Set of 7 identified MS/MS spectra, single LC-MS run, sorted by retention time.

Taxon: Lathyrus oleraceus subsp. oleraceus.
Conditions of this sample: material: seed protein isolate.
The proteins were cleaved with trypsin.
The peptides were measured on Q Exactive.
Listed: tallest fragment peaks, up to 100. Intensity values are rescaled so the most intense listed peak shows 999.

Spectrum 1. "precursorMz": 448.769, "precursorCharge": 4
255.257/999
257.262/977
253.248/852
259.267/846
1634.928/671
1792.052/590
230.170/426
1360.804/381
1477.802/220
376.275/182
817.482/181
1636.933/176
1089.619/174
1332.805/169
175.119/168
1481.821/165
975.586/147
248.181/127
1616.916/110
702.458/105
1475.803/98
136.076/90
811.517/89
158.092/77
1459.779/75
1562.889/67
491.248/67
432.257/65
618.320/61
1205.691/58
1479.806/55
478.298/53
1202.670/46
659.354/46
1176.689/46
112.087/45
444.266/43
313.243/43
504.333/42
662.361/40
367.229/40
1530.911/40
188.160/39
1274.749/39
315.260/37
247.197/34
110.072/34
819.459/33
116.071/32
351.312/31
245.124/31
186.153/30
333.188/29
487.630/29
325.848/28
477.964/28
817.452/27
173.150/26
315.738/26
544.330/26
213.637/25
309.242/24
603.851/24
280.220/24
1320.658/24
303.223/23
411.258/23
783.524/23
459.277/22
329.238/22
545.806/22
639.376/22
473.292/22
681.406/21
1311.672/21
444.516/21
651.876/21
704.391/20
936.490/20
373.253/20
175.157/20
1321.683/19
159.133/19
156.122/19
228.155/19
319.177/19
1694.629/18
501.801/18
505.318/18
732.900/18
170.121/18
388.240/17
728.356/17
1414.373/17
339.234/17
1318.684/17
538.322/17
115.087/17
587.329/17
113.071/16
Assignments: 1792.052 [prec] | 230.170 [intact tag] | 1360.804 [b6] | 817.482 [b3] | 1332.805 [a6] | 175.119 [y1] | 975.586 [y7] | 702.458 [b2] | 158.092 [y1-NH3] | 432.257 [y4] | 618.320 [y6] | 112.087 [immonium R-NH3] | 444.266 [prec-H2O++++] | 1530.911 [b8] | 245.124 [y2-NH3] | 333.188 [y3] | 411.258 [b5+++] | 545.806 [y8++] | 444.516 [prec-NH3++++]
Rank 1: (tmt)-K(tmt)DDK(tmt)GEVASR
Estimated probability: 0.90
Not ruled out: none close
Chemical formula: C68[13C]12H137N18[15N]3O24
Theoretical neutral mass: 1791.0459 Da
Matched intensity: 25%
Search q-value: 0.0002
From protein: Uncharacterized protein (KIW84_012355, A0A9D5GW67)

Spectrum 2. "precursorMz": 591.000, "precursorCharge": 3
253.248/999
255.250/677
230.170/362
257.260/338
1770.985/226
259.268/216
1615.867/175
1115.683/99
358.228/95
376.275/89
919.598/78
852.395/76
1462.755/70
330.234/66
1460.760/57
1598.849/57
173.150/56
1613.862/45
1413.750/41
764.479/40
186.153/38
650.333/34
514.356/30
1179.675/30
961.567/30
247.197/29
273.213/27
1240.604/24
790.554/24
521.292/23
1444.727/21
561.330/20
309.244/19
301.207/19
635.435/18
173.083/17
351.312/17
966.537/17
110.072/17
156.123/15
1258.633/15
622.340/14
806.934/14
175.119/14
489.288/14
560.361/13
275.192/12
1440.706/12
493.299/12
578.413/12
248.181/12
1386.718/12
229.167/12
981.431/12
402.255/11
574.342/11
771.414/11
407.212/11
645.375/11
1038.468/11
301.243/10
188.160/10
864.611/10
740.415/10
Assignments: 230.170 [intact tag] | 1770.985 [prec] | 358.228 [b1] | 376.275 [y1] | 919.598 [y4] | 852.395 [b5] | 330.234 [a1] | 1413.750 [y8] | 650.333 [b3] | 790.554 [y3] | 521.292 [b2] | 561.330 [y6++] | 622.340 [a3] | 493.299 [a2] | 981.431 [b6] | 1038.468 [b7]
Rank 1: (tmt)-QYESDEGK(tmt)K(tmt)
Estimated probability: 0.90
Not ruled out: none close
Chemical formula: C69[13C]12H130N15[15N]3O25
Theoretical neutral mass: 1769.9768 Da
Matched intensity: 26%
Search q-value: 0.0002
From protein: 60S ribosomal protein L3 (KIW84_065169, A0A9D4WFY5)

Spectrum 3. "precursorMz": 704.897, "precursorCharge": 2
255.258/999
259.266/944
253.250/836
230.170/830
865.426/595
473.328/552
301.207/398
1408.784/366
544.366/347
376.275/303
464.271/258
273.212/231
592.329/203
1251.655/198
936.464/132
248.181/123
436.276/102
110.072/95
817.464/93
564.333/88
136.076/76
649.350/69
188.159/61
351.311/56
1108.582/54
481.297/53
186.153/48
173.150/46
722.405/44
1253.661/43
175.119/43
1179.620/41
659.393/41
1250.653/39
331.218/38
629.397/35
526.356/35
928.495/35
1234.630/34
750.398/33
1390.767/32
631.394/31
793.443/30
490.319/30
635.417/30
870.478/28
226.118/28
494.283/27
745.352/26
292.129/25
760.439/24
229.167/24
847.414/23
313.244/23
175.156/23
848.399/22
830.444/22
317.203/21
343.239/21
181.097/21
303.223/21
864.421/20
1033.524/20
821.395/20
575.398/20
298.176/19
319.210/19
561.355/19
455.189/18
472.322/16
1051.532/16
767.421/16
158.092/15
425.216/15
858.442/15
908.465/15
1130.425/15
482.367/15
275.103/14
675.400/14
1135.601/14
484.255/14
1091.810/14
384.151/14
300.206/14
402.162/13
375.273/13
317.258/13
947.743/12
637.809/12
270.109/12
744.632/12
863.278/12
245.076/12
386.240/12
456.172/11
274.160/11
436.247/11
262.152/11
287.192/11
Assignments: 230.170 [intact tag] | 865.426 [b6] | 473.328 [y2] | 301.207 [b1] | 1408.784 [prec] | 544.366 [y3] | 376.275 [y1] | 464.271 [b2] | 273.212 [a1] | 592.329 [b3] | 936.464 [b7] | 436.276 [a2] | 817.464 [y6] | 564.333 [a3] | 136.076 [immonium Y] | 649.350 [b4] | 1108.582 [y8] | 722.405 [a5] | 659.393 [y4] | 526.356 [y3-H2O] | 928.495 [y7-NH3] | 750.398 [b5] | 760.439 [y5] | 847.414 [b6-H2O] | 848.399 [b6-NH3] | 1033.524 [b8] | 908.465 [a7] | 402.162 [int. QGTD]
Rank 1: (tmt)-AYQGTDAPK(tmt)
Estimated probability: 0.99
Not ruled out: none close
Chemical formula: C57[13C]8H103N13[15N]2O19
Theoretical neutral mass: 1407.7764 Da
Matched intensity: 51%
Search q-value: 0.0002
From protein: Gamma-interferon-inducible lysosomal thiol reductase (KIW84_054389, A0A9D4WSX6)

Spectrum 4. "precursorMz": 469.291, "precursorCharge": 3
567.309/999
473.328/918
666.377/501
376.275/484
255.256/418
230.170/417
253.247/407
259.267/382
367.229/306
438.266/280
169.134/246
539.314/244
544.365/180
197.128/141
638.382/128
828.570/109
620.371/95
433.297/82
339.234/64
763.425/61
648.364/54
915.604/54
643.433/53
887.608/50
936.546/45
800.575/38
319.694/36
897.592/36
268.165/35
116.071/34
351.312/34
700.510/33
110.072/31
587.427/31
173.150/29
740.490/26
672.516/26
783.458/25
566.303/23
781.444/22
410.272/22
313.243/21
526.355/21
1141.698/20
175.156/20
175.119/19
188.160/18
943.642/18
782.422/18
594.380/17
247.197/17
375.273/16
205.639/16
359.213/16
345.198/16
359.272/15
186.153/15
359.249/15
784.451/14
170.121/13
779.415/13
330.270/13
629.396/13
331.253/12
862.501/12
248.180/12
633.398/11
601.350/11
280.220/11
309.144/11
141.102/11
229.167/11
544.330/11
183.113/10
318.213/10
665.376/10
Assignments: 567.309 [b3] | 473.328 [y2] | 666.377 [b4] | 376.275 [y1] | 230.170 [intact tag] | 367.229 [b1] | 438.266 [b2] | 169.134 [int. VP-CO] | 539.314 [a3] | 544.365 [y3] | 197.128 [int. VP] | 638.382 [a4] | 339.234 [a1] | 763.425 [b5] | 648.364 [b4-H2O] | 643.433 [y4] | 268.165 [int. PVA] | 110.072 [immonium H] | 740.490 [y5] | 410.272 [a2] | 526.355 [y3-H2O] | 359.249 [y1-NH3] | 862.501 [b6]
Rank 1: (tmt)-HAEVPVAPK(tmt)
Estimated probability: 0.99
Not ruled out: none close
Chemical formula: C59[13C]8H110N14[15N]2O16
Theoretical neutral mass: 1404.8495 Da
Matched intensity: 68%
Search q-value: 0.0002
From protein: Uncharacterized protein (KIW84_050953, A0A9D4WMR5)

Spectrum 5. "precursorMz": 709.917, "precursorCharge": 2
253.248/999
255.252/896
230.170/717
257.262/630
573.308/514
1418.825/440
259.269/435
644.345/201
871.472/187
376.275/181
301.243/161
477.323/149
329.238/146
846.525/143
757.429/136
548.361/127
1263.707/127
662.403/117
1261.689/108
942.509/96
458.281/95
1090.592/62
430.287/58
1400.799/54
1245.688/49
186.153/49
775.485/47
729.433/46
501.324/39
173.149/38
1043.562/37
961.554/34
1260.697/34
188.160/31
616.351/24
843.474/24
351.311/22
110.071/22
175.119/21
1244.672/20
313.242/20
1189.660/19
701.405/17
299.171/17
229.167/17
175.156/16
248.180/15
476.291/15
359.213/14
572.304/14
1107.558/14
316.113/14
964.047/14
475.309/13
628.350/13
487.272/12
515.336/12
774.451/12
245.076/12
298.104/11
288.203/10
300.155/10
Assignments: 230.170 [intact tag] | 573.308 [b3] | 1418.825 [prec] | 644.345 [b4] | 871.472 [b6] | 376.275 [y1] | 301.243 [a1] | 477.323 [y2] | 329.238 [b1] | 846.525 [y6] | 757.429 [b5] | 548.361 [y3] | 662.403 [y4] | 942.509 [b7] | 458.281 [b2] | 1090.592 [y8] | 430.287 [a2] | 775.485 [y5] | 729.433 [a5] | 1043.562 [b8] | 961.554 [y7] | 616.351 [a4] | 843.474 [a6] | 701.405 [prec-NH3++] | 299.171 [int. ALN] | 316.113 [int. EDA] | 298.104 [int. EDA-H2O] | 300.155 [int. DAL]
Rank 1: (tmt)-VEDALNATK(tmt)
Estimated probability: 0.99
Not ruled out: none close
Chemical formula: C56[13C]8H109N13[15N]2O20
Theoretical neutral mass: 1417.8182 Da
Matched intensity: 50%
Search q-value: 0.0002

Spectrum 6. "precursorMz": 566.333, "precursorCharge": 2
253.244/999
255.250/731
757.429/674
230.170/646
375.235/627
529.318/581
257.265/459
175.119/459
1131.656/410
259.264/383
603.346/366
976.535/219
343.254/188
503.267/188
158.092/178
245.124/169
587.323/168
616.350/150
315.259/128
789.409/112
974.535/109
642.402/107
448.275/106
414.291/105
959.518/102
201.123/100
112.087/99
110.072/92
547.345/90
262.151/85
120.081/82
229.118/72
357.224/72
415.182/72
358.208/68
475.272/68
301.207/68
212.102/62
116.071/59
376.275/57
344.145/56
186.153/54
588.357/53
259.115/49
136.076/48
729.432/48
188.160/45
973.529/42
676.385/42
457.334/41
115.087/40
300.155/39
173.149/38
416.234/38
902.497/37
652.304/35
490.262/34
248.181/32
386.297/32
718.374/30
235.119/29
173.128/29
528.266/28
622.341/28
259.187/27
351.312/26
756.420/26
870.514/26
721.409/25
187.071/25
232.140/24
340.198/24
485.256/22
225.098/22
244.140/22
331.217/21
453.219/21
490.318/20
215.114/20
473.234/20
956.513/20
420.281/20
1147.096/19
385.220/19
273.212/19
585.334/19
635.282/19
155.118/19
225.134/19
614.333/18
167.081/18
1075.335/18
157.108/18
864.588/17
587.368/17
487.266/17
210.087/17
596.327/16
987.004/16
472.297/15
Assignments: 757.429 [b5] | 230.170 [intact tag] | 375.235 [y3] | 529.318 [b3] | 175.119 [y1] | 1131.656 [prec] | 603.346 [y5] | 343.254 [b1] | 158.092 [y1-NH3] | 245.124 [y2-NH3] | 315.259 [a1] | 789.409 [y7] | 642.402 [b4] | 414.291 [b2] | 112.087 [immonium R-NH3] | 262.151 [y2] | 357.224 [y3-H2O] | 415.182 [int. ADLD] | 358.208 [y3-NH3] | 344.145 [int. DLD] | 729.432 [a5] | 300.155 [int. ADL] | 490.262 [y4] | 386.297 [a2] | 718.374 [y6] | 870.514 [b6] | 244.140 [y2-H2O] | 473.234 [y4-NH3] | 585.334 [y5-H2O] | 157.108 [y1-H2O]
Rank 1: (tmt)-LADLDLSR
Estimated probability: 0.99
Not ruled out: none close
Chemical formula: C46[13C]4H87N12[15N]O16
Theoretical neutral mass: 1130.6498 Da
Matched intensity: 49%
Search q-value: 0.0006
From protein: Leucine-rich repeat-containing N-terminal plant-type domain-containing protein (KIW84_057927, A0A9D4X4H5)

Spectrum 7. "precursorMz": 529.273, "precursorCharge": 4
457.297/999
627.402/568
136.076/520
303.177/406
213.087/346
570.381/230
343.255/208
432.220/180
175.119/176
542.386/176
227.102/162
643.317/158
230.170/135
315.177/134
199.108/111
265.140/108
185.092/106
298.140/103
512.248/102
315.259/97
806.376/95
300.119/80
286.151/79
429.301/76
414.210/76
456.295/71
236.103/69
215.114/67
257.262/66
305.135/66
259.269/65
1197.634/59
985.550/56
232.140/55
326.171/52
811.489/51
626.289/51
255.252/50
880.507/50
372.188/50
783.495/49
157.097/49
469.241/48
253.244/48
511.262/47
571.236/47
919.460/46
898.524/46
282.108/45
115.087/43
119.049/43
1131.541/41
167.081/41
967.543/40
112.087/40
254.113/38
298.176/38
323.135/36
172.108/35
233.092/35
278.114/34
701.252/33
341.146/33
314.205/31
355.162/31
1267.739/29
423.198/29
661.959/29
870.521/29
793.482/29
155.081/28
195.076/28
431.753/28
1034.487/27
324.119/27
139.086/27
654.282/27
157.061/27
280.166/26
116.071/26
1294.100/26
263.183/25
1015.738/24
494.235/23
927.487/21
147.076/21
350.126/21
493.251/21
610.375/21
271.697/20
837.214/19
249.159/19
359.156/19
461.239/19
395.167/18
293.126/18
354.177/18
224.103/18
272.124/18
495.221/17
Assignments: 457.297 [b2] | 627.402 [b4] | 570.381 [b3] | 343.255 [b1] | 175.119 [y1] | 542.386 [a3] | 230.170 [intact tag] | 315.177 [int. GRT] | 315.259 [a1] | 286.151 [y2-H2O] | 429.301 [a2] | 112.087 [immonium R-NH3] | 610.375 [b4-NH3]
Rank 1: [+229.1629]-LNIGRTC[+45.9877]PGLEPHFER
Estimated probability: 0.90
Not ruled out: none close
From protein: Uncharacterized protein (KIW84_041062, A0A9D5ARM6)